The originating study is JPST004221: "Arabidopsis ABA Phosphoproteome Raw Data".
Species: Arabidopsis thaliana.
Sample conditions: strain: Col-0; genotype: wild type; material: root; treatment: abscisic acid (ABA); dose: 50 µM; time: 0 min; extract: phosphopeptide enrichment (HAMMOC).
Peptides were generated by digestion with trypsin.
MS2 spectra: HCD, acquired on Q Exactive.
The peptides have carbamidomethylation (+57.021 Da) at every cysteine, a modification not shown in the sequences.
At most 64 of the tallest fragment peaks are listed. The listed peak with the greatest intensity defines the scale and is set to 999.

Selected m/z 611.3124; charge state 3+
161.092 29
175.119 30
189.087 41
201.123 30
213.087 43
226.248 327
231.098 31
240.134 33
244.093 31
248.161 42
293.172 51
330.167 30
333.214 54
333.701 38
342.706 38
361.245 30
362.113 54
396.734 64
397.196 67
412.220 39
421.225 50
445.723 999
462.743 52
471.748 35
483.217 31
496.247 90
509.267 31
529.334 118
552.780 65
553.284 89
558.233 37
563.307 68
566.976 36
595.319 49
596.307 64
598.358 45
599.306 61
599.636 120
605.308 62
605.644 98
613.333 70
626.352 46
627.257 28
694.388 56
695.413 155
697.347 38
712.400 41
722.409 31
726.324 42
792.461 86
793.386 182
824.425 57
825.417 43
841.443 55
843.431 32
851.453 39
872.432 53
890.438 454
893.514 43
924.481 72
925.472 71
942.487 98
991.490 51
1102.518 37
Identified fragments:
ion	m/z
y3 +SVK	333.214
y5 +PV	529.334
y7 +PS(+79.97)	793.386
y7++	397.196
y8 +P	890.438
y8++	445.723
y9 +T	991.490
y9++	496.247
b5	613.333
b6 +V	712.400
b7 +E	841.443
b7++	421.225
b8 +T	942.487
b8++	471.748
y6-H3PO4	598.358
y7-H3PO4	695.413
y8-H3PO4	792.461
y8-H2O	872.432
y8-H3PO4++	396.734
y9-H3PO4	893.514
y10-H2O	1102.518
y15-H2O++	843.431
b2-NH3	240.134
b4-NH3	483.217
b5-H2O	595.319
b5-NH3	596.307
b6-H2O	694.388
b7-H2O++	412.220
b8-H2O	924.481
b8-H2O++	462.743
prec-H2O+++	605.308
int ET-H2O	213.087
int ET	231.098
int NE	244.093
int VET	330.167
int PPS(+79.97)	362.113
int PPS(+79.97)PV	558.233
prec-H2O+++ isotope	605.644
Candidates, best first: {"QKNELVETPPS(+79.97)PVSVK": "99%"}
Molecular formula: C77H131N20O29P | Calculated monoisotopic mass: 1830.9128 Da | Bonds covered: 7 of 15 | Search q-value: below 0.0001 | Neutral mass: 1830.915 Da